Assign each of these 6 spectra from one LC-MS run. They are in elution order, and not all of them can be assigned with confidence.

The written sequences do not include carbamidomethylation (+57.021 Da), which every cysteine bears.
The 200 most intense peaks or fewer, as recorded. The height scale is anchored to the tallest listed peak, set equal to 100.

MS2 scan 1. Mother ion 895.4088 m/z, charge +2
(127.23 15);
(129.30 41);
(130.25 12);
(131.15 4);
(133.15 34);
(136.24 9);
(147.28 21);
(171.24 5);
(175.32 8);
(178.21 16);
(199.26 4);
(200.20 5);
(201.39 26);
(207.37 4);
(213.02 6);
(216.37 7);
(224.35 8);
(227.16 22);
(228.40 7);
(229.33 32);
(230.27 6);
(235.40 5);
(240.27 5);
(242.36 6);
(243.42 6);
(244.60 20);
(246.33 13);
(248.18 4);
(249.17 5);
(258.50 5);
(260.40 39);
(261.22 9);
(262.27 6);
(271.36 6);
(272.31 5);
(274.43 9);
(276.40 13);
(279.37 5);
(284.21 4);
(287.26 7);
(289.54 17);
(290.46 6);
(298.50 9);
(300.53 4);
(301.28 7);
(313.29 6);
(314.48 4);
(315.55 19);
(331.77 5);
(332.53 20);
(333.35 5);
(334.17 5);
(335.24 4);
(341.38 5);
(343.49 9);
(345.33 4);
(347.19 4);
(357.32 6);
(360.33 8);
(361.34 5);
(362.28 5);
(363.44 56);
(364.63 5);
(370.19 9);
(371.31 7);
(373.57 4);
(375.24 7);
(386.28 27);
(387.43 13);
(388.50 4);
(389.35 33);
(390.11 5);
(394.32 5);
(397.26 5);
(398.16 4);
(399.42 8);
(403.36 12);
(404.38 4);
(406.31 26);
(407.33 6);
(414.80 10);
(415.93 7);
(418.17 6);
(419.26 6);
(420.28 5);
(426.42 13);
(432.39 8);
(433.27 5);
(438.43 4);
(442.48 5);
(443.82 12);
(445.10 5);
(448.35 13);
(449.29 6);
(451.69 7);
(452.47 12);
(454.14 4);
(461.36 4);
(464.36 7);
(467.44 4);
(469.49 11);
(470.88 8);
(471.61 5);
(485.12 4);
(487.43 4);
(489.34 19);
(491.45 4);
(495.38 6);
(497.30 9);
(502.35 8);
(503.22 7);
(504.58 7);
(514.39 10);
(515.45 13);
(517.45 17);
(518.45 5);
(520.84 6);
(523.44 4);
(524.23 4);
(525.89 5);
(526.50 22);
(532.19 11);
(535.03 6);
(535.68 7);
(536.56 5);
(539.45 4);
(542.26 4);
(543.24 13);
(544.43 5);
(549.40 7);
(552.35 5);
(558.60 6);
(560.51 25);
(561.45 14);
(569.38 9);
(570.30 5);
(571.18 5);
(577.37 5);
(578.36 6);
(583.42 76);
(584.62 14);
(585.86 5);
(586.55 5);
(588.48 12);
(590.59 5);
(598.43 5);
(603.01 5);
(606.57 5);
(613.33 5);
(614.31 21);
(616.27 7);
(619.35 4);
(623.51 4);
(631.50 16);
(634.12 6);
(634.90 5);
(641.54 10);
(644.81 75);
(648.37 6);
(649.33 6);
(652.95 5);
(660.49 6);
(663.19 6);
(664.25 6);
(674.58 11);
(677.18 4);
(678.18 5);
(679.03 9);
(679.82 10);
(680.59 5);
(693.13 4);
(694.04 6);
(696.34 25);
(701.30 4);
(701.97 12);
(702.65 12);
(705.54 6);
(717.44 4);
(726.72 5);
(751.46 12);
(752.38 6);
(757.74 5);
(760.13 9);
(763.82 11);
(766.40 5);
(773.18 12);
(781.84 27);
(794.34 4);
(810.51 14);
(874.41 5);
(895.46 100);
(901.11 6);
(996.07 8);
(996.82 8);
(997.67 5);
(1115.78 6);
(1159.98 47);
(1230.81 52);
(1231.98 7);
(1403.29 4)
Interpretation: VECK(carb)AYGENIGYSEK
Confidence: high
Lower-ranked matches: -
Formula: C76H116N20O28S
Organism: Mus musculus
Precursor neutral mass: 1788.803 Da
Annotation: 129.30 [y1-H2O] | 136.24 [imm Y] | 147.28 [y1] | 201.39 [a2] | 229.33 [b2] | 276.40 [y2] | 363.44 [y3] | 364.63 [y3 13C] | 389.35 [b3] | 526.50 [y4] | 560.51 [b4] | 583.42 [y5] | 584.62 [y5 13C] | 631.50 [b5] | 781.84 [y13++] | 810.51 [y7] | 1230.81 [y11] | 1231.98 [y11 13C]

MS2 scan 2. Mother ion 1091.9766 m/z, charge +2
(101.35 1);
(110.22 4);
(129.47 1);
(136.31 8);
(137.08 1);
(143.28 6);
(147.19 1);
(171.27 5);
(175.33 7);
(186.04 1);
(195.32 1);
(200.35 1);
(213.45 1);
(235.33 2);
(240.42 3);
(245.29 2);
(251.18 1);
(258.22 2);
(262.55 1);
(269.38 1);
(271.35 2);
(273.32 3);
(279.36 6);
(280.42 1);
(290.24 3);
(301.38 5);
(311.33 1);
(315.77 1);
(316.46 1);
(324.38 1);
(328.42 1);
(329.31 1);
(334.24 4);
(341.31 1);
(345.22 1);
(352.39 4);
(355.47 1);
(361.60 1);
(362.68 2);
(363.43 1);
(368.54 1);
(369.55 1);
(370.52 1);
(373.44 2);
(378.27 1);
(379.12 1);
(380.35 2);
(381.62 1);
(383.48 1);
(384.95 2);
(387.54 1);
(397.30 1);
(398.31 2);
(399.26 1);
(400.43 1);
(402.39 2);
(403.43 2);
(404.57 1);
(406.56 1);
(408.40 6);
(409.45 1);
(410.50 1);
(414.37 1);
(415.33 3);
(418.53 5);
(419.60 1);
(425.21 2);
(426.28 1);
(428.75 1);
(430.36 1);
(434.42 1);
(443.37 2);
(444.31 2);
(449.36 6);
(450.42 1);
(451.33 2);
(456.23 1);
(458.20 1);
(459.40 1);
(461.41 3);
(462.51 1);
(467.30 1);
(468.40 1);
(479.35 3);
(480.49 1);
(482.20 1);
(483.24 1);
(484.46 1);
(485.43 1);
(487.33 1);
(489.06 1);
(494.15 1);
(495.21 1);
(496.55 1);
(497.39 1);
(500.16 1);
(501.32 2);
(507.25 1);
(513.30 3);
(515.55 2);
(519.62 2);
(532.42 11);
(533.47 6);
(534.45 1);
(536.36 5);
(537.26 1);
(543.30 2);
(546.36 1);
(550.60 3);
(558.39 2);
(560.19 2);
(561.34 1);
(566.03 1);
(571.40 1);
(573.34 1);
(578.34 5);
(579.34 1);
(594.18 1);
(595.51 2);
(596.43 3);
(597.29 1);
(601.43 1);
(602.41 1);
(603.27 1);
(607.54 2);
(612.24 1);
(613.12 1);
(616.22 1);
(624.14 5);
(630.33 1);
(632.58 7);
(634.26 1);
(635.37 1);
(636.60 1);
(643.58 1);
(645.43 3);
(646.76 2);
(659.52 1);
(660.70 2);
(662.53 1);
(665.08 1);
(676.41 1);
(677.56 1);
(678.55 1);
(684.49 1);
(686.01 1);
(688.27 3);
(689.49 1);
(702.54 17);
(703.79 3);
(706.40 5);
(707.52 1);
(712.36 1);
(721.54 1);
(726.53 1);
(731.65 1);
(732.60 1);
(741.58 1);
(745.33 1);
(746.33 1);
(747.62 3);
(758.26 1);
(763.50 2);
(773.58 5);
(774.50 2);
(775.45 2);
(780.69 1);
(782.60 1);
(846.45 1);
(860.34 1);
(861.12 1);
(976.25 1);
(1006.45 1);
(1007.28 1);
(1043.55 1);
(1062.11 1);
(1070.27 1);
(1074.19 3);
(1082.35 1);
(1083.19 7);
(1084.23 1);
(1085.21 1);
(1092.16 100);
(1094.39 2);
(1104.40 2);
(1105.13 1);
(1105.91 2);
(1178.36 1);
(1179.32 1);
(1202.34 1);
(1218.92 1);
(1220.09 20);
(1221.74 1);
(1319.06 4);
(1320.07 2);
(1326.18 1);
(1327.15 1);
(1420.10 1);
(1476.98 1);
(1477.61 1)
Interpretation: AVYDEQGTVDEDSAGLNQDR with an M+1 precursor
Confidence: moderate
Lower-ranked matches: -
Precursor neutral mass: 2181.939 Da (M+1 peak)
Annotation: 136.31 [imm Y] | 143.28 [a2] | 171.27 [b2] | 175.33 [y1] | 273.32 [y2-NH3] | 290.24 [y2] | 334.24 [b3] | 418.53 [y3] | 419.60 [y3 13C] | 449.36 [b4] | 450.42 [b4 13C] | 532.42 [y4] | 578.34 [b5] | 579.34 [b5 13C] | 645.43 [y5] | 702.54 [y6] | 706.40 [b6] | 707.52 [b6 13C] | 763.50 [b7] | 773.58 [y7] | 774.50 [y7 13C] | 846.45 [b8-H2O] | 1104.40 [y10]

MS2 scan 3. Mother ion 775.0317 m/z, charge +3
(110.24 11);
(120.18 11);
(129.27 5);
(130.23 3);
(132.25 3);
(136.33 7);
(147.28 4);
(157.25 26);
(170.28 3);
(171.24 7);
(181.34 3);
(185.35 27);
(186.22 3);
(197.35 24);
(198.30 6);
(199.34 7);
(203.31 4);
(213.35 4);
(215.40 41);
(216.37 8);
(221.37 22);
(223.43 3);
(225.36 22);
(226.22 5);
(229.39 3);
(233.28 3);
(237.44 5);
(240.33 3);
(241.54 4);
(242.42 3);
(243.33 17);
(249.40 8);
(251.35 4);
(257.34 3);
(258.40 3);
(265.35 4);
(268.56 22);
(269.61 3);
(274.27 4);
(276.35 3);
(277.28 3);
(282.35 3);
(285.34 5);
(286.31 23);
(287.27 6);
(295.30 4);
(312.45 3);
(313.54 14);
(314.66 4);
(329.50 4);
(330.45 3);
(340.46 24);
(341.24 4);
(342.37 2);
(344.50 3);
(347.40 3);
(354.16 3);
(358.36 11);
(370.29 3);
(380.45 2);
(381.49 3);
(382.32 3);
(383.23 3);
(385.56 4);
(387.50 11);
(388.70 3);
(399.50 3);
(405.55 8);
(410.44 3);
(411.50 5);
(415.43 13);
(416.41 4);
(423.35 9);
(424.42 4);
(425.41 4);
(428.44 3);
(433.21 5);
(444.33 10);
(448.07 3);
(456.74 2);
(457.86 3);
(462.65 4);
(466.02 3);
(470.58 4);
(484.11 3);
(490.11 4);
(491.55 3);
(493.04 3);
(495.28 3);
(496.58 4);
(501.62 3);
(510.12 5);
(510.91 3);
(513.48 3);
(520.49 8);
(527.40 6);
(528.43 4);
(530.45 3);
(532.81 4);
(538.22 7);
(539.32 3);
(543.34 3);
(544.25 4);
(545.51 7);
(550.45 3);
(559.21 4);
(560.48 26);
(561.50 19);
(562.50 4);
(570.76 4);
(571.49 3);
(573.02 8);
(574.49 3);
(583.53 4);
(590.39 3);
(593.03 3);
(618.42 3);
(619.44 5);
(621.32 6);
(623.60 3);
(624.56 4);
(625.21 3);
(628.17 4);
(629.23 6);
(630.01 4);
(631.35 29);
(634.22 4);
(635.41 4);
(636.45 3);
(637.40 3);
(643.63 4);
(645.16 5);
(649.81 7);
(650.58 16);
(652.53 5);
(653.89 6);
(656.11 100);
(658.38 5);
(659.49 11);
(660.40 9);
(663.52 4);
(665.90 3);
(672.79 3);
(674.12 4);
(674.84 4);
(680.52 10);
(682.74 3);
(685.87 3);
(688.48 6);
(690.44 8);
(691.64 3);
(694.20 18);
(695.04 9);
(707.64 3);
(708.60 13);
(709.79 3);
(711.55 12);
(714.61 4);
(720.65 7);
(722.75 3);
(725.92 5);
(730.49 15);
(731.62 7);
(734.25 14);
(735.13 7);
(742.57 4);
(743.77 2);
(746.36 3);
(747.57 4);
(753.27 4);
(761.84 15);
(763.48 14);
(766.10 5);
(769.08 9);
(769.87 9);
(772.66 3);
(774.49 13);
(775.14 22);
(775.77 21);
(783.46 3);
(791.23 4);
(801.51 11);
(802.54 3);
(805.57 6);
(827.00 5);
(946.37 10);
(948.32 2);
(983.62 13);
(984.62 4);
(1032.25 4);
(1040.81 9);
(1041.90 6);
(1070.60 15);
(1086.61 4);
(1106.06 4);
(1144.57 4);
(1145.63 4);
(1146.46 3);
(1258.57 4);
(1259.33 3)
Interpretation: ELDPTNMTYITN(deam)QAAVHFEK
Confidence: low
Lower-ranked matches: ELDPTNMTYITNQ(deam)AAVHFEK (very low); ELDPTN(deam)MTYITNQAAVHFEK (very low)
Localization is not certain.
Organism: Mus musculus
Precursor neutral mass: 2322.073 Da
Annotation (top candidate): 110.24 [imm H] | 120.18 [imm F] | 147.28 [y1] | 215.40 [a2] | 225.36 [b2-H2O] | 243.33 [b2] | 276.35 [y2] | 358.36 [b3] | 423.35 [y3] | 560.48 [y4] | 656.11 [y17+++] | 659.49 [y5] | 711.55 [y12++] | 730.49 [y6] | 731.62 [y6 13C] | 761.84 [b13++ or y13++] | 801.51 [y7 or b7] | 983.62 [y17++]

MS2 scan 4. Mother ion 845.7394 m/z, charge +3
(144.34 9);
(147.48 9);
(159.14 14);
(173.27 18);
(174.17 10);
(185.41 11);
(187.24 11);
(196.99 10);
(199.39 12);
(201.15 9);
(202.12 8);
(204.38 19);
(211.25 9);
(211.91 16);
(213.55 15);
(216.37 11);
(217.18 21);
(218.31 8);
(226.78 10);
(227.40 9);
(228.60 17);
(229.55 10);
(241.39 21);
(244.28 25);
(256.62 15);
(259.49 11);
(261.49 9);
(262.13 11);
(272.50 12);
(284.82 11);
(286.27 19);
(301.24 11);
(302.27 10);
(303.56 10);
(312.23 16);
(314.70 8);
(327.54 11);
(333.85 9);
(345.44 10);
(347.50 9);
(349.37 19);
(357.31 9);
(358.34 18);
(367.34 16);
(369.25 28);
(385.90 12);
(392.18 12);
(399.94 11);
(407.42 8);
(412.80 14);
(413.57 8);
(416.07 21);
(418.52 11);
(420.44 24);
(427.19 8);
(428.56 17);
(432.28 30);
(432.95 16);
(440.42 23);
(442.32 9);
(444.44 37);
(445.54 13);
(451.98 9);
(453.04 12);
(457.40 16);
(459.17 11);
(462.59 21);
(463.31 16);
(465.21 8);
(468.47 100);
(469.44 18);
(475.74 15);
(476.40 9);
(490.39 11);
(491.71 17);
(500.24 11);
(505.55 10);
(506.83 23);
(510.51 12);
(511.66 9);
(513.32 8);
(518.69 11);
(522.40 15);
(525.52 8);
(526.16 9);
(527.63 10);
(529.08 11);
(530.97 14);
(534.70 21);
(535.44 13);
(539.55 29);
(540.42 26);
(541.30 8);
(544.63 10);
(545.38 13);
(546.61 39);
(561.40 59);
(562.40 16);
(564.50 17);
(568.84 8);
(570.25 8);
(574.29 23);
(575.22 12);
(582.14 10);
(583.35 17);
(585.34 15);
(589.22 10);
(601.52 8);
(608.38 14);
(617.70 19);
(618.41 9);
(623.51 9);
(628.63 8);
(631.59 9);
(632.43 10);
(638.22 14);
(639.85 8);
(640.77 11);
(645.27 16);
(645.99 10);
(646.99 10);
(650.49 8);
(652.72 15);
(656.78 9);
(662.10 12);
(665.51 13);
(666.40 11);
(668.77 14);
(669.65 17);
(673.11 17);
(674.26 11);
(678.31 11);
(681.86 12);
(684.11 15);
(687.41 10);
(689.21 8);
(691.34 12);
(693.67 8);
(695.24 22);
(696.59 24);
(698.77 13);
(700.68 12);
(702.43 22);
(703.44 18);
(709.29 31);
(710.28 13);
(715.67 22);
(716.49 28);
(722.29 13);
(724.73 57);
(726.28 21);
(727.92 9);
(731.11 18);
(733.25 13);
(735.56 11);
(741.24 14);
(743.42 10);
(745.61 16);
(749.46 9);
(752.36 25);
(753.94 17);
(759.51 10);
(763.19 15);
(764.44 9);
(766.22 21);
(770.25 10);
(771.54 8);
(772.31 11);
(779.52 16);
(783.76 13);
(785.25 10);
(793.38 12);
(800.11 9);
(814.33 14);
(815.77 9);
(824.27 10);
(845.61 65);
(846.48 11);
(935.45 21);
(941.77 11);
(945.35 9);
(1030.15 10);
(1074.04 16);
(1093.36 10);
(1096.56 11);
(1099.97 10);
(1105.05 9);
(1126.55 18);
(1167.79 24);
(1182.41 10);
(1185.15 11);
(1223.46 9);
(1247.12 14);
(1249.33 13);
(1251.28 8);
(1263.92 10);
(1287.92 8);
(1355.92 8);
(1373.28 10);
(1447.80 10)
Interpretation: no confident match
Precursor neutral mass: 2534.196 Da

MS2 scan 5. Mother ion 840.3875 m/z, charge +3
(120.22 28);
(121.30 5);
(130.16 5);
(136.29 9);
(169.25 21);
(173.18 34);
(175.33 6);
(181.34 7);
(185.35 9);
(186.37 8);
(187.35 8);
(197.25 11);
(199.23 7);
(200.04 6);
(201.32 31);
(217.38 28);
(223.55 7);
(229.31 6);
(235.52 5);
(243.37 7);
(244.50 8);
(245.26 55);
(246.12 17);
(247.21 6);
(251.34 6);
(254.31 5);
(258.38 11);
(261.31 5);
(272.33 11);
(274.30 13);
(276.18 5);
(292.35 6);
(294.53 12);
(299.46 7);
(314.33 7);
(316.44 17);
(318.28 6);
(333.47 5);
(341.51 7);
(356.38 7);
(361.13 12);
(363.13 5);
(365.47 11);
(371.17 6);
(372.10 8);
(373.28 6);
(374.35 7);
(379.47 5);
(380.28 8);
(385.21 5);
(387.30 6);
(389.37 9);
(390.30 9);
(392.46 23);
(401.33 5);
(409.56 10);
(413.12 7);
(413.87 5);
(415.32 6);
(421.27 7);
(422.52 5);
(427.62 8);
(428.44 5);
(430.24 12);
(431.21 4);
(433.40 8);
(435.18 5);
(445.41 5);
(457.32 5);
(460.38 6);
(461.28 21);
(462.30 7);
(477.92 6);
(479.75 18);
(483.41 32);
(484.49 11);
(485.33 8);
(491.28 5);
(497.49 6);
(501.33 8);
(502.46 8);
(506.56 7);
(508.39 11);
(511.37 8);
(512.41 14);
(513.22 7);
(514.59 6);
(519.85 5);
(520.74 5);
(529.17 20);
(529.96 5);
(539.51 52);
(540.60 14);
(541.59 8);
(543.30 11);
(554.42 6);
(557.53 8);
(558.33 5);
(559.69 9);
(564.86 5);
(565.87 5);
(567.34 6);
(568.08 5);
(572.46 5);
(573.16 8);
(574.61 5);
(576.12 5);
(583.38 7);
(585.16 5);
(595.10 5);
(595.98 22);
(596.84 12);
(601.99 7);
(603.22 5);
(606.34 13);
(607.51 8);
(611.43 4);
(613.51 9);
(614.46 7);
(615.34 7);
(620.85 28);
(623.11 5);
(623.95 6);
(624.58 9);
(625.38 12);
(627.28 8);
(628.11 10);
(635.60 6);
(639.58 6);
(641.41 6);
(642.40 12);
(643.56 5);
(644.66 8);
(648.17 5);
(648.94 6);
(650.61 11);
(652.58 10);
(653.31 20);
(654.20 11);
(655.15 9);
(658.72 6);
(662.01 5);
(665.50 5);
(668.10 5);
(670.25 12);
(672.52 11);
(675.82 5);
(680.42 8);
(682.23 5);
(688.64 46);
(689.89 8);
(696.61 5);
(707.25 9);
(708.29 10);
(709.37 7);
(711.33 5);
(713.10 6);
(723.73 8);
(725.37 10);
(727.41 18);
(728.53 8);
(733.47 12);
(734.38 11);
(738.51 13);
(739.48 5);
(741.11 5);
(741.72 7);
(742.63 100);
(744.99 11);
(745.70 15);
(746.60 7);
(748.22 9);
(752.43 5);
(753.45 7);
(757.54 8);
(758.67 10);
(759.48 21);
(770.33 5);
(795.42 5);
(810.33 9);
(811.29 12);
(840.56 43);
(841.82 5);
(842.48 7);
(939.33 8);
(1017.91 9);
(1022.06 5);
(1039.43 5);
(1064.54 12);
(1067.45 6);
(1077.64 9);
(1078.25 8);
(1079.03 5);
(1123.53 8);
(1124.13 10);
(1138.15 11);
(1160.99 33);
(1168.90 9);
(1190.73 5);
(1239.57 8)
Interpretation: DEFSYQEMIAN(deam)LPLCSHPNPR
Confidence: low
Lower-ranked matches: DEFSYQEMIANLPLCSHPNPR with an M+1 precursor (very low); DEFSYQ(deam)EMIANLPLCSHPNPR (very low); DEFSYQEMIANLPLCSHPN(deam)PR (very low)
Organism: Mus musculus
Precursor neutral mass: 2518.141 Da
Annotation (top candidate): 120.22 [imm F] | 136.29 [imm Y] | 175.33 [y1] | 245.26 [b2] | 272.33 [y2] | 461.28 [b4-H2O] | 462.30 [b4-H2O 13C] | 483.41 [y4] | 484.49 [y4 13C] | 539.51 [y9++] | 595.98 [y10++] | 642.40 [b5] | 643.56 [b5 13C] | 688.64 [y12++] | 745.70 [y13++] | 811.29 [y14++] | 1064.54 [y18++] | 1077.64 [y9] | 1138.15 [y19++] | 1190.73 [y10]

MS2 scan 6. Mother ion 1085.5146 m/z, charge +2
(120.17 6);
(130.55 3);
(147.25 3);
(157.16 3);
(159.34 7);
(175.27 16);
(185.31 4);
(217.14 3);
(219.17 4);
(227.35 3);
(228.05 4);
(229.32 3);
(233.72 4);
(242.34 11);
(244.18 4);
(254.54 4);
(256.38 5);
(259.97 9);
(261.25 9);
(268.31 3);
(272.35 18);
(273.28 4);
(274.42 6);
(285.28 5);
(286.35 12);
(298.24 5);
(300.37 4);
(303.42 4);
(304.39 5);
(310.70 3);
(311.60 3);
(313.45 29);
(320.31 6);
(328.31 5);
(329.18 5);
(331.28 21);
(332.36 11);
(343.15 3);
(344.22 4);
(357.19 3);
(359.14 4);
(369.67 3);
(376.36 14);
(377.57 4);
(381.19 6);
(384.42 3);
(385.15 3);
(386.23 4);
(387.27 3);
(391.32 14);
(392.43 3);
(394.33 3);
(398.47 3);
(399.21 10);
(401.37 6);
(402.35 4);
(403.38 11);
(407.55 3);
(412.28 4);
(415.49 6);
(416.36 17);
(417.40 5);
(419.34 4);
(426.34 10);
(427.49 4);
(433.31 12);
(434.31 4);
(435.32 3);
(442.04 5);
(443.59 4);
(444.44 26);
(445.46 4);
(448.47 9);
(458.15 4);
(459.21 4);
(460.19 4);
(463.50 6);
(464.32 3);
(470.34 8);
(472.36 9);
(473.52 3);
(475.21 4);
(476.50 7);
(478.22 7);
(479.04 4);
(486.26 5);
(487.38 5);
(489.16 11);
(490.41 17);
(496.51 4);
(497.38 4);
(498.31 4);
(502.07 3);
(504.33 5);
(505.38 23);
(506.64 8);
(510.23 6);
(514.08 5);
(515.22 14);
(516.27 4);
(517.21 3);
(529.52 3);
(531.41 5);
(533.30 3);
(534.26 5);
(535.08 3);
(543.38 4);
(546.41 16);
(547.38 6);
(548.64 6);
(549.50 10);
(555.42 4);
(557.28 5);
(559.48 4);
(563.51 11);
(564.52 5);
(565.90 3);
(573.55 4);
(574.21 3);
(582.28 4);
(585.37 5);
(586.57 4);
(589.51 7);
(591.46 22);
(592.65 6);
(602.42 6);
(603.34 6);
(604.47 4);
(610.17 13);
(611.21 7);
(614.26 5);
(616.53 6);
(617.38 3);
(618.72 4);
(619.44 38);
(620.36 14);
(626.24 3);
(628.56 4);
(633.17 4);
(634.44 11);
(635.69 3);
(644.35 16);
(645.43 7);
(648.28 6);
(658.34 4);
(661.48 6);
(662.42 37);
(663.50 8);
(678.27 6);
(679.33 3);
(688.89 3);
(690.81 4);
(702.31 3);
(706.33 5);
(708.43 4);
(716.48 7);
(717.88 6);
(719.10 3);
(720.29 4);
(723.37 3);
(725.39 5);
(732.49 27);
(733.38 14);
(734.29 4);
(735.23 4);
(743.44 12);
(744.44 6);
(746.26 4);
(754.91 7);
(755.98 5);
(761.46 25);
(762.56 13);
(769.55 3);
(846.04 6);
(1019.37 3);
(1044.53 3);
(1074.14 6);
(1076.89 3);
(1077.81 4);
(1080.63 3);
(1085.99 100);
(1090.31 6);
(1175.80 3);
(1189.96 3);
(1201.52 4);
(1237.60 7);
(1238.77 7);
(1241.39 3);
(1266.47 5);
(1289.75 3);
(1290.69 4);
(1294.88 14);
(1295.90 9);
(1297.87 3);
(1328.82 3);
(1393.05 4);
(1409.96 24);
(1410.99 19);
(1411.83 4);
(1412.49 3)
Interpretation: GDSALFAVNGFNMLIN(deam)GGSER
Confidence: moderate
Lower-ranked matches: GDSALFAVN(deam)GFNMLINGGSER (very low)
Localization is not certain.
Organism: Mus musculus
Precursor neutral mass: 2169.015 Da
Annotation (top candidate): 120.17 [imm F] | 157.16 [y1-H2O] | 175.27 [y1] | 304.39 [y2] | 331.28 [b4] | 391.32 [y3] | 392.43 [y3 13C] | 416.36 [a5] | 426.34 [b5-H2O] | 444.44 [b5] | 445.46 [b5 13C] | 505.38 [y5] | 546.41 [y10++] | 591.46 [b6] | 592.65 [b6 13C] | 602.42 [y6-H2O] | 634.44 [a7] | 644.35 [b7-H2O] | 645.43 [b7-H2O 13C] | 662.42 [b7] | 663.50 [b7 13C] | 716.48 [y7-NH3] | 743.44 [b8-H2O] | 744.44 [b8-H2O 13C] | 761.46 [b8] | 762.56 [b8 13C] | 1076.89 [precursor-H2O++] | 1175.80 [b12-H2O] | 1238.77 [y11] | 1409.96 [y13] | 1410.99 [y13 13C]

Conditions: The sample was obtained from Mus musculus. The study profiles the retinal proteome of three inherited retinal degeneration mouse models (rd10, RhoP23H/WT and Rpe65 knockout) against age- and sex-matched wild-type mice to find shared disease pathways and drug targets in retinitis pigmentosa. Cohorts were raised at two institutions and measured in three facilities with data-dependent or data-independent acquisition. The runs here are P23H heterozygous retinas from one data-dependent acquisition cohort. Conditions of this sample: material: retina; genotype: RhoP23H/WT heterozygous; health: retinitis pigmentosa model (autosomal dominant). Cleaved with trypsin. Instrument: Orbitrap Fusion Lumos; fragmentation: HCD. Low-resolution MS/MS; allow 0.5 m/z on fragment masses.